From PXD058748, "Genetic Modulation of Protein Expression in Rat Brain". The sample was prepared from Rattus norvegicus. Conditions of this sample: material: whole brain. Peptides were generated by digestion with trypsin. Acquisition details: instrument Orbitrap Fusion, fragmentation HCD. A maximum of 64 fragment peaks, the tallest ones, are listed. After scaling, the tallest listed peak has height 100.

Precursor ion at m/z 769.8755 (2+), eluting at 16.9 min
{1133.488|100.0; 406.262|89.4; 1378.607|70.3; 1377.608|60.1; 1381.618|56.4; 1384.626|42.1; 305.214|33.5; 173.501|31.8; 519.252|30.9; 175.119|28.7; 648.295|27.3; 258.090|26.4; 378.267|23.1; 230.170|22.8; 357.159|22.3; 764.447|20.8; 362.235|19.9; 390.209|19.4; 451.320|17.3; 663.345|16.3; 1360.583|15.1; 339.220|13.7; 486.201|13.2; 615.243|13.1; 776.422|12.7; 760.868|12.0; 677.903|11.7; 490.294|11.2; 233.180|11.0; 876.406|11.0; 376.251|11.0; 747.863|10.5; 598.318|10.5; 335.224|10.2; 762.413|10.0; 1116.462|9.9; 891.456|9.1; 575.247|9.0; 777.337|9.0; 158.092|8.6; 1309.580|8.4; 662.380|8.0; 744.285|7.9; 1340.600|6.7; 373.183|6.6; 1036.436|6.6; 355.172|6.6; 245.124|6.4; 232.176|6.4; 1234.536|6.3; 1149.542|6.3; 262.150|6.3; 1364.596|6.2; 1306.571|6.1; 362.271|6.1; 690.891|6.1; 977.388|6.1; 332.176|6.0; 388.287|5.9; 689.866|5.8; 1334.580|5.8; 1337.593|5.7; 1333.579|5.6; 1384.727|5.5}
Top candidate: [+304.2071]-TPC[+57.0215]VEEEQSR, 0.99
Mods: a TMTpro tag on the N-terminus and carbamidomethylation on C3 | Elemental formula: C56[13C]7H104N16[15N]2O24S | Calculated monoisotopic mass: 1537.7367 Da | Mass error: -0.2 ppm | Explained intensity: 46% | Bonds covered: 9 of 9 | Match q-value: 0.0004 | Precursor neutral mass: 1537.736 Da
Ions assigned: y1-17 = 158.092; y1 = 175.119; y2-17 = 245.124; y2 = 262.150; whole tag = 305.214; int PC[+57.0215]V = 357.159; y3-17 = 373.183; a1 = 378.267; y3 = 390.209; b1 = 406.262; int PC[+57.0215]VE = 486.201; y4 = 519.252; int PC[+57.0215]VEE = 615.243; y5 = 648.295; b3 = 663.345; int PC[+57.0215]VEEE = 744.285; parent-18^2 = 760.868; b4 = 762.413; y6 = 777.337; y7 = 876.406; b5 = 891.456; y8 = 1036.436; y9-17 = 1116.462; y9 = 1133.488; b7 = 1149.542